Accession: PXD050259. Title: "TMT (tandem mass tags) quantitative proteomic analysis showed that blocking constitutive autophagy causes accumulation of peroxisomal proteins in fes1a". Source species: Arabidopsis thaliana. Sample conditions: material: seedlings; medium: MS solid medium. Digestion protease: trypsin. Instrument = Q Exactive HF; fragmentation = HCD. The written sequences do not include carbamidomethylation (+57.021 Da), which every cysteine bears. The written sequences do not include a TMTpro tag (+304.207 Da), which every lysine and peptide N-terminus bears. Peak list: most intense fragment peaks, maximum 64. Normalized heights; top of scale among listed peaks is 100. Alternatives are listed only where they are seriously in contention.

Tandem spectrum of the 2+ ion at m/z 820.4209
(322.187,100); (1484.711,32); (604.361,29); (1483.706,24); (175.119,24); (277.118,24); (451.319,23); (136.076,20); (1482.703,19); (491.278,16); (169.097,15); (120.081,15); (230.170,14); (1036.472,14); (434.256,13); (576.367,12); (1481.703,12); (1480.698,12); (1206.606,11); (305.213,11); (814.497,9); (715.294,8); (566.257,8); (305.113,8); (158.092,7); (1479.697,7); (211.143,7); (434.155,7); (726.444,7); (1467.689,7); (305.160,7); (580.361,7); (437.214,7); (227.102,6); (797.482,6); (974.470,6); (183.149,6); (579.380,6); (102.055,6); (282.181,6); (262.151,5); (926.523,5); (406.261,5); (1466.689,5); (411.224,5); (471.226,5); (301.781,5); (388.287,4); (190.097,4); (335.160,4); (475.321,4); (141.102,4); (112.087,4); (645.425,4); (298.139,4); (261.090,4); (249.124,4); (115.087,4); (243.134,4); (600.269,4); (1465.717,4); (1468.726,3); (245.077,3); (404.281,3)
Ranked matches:
- EGLPLMEEDFR: secure
Modified residues: only the fixed ones; Formula: C66[13C]7H115N15[15N]2O23S; Mass error: +1.5 ppm; Bonds covered: 8 of 10; Measured neutral mass: 1638.827 Da; Order taken from the database: P4-L5, M6-E7
Peaks accounted for: Imm-E (102.06), Imm-R-NH3 (112.09), Imm-F (120.08), y1-NH3+ (158.09), y1+ (175.12), internal LP-CO (183.15), internal LP (211.14), internal ED (245.08), internal ME (261.09), y2-NH3+ (305.16), tag ion (305.21), y2+ (322.19), a1+ (406.26), b1+ (434.26), y3+ (437.21), internal PLME (471.23), b2+ (491.28), y4+ (566.26), a3+ (576.37), internal PLMEE (600.27), b3+ (604.36), internal PLMEED (715.29), b5+ (814.50), y8+ (1036.47), b10+ (1465.72)